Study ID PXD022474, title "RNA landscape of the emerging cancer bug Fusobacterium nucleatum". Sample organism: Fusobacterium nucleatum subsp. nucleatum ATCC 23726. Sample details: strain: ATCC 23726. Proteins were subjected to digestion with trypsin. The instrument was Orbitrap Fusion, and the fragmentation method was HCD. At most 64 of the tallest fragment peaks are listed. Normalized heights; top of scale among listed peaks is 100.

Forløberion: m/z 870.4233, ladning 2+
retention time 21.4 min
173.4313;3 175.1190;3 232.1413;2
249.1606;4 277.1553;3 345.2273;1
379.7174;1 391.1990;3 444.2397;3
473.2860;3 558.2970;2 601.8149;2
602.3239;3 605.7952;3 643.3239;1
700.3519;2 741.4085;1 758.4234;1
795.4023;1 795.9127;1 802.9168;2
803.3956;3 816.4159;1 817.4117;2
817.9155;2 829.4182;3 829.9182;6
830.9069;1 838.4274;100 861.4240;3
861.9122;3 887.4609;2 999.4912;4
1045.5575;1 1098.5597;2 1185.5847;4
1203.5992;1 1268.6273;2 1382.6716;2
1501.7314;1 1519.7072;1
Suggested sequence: LYNM(ox)SVEEREQLGR, very high
Modifications: oxidation on M4 | Precursor mass error: +0.7 ppm | Matched intensity: 79% | Observed mass: 1738.832 Da
Fragment assignments: 175.1190 y1, 232.1413 y2, 345.2273 y3, 473.2860 y4, 602.3239 y5, 758.4234 y6, 887.4609 y7, 444.2397 y7++, 558.2970 y9++, 601.8149 y10++, 277.1553 b2, 391.1990 b3, 741.4085 y6-NH3, 999.4912 y8-NH3, 1098.5597 y9-NH3, 1185.5847 y10-NH3, 1501.7314 b13-CH4SO, 249.1606 a2, 838.4274 precursor-CH4SO++, 861.4240 precursor-H2O++, 861.9122 precursor-NH3++